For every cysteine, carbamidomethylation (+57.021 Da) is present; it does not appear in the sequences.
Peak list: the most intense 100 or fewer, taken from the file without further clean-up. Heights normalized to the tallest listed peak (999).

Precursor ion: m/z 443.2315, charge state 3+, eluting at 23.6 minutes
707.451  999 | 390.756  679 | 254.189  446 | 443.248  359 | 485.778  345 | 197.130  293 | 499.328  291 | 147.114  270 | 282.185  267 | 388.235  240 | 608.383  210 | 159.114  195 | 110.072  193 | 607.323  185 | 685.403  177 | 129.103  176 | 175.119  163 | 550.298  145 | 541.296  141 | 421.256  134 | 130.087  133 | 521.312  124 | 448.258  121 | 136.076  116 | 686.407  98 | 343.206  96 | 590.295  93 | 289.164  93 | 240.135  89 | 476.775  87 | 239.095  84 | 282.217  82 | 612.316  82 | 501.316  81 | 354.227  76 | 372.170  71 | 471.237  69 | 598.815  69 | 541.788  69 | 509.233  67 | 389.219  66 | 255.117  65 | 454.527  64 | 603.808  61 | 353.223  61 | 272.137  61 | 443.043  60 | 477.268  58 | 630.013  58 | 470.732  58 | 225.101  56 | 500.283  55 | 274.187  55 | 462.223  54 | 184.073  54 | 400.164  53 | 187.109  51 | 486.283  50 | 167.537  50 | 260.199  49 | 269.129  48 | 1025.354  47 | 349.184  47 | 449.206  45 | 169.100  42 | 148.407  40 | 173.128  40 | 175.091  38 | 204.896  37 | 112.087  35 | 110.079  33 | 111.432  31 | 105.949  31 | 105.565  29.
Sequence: NNEQ(deam)RPSLVNR [99%]
Formula: C53H90N20O20; Mass error: +6.5 ppm; Intensity explained: 27%; Bonds covered: 9 of 10; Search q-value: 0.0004; Measured neutral mass: 1326.673 Da; Stretches of unproven order: P6-S7
Matched peaks: 112.087 is immonium R-NH3, 175.119 is y1, 272.137 is y2-NH3, 289.164 is y2, 343.206 is y6^2+, 388.235 is y3, 421.256 is y7^2+, 462.223 is b8-NH3^2+, 470.732 is b8^2+, 471.237 is b8^2+ M+1, 476.775 is y8-H2O^2+, 477.268 is y8-NH3^2+, 485.778 is y8^2+, 486.283 is y8^2+ M+1, 501.316 is y4, 541.296 is y9-H2O^2+, 541.788 is y9-NH3^2+, 550.298 is y9^2+, 598.815 is y10-NH3^2+, 607.323 is y10^2+, 685.403 is y6, 686.407 is y6 M+1

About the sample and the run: Proteins were subjected to digestion with trypsin. Setup: Orbitrap Fusion Lumos, HCD.